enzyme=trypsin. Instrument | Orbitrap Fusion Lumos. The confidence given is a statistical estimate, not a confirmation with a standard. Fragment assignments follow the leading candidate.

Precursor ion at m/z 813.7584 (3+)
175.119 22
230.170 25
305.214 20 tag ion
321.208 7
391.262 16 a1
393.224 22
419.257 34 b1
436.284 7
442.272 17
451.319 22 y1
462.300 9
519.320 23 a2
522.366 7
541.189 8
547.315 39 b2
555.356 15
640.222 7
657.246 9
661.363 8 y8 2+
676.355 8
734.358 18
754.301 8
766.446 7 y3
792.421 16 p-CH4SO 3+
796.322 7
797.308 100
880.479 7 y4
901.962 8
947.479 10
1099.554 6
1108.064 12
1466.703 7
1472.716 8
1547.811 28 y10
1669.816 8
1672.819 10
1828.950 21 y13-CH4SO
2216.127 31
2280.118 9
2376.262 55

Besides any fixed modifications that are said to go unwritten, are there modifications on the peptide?
Yes, specifically a TMTpro tag on the N-terminus, oxidation on M4 and a TMTpro tag on K15.

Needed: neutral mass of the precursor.
Applying (m/z − 1.00728) × 3 yields 2438.253 Da.

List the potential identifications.
(tmtpro)-NQPM(ox)TPEAVRDNWEK(tmtpro), confident

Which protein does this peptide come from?
Peroxisomal multifunctional enzyme type 2 (Hsd17b4, P51660), residues 261 to 275.

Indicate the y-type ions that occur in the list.
y1, y3, y4, y8 and y10.

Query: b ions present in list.
b1 and b2.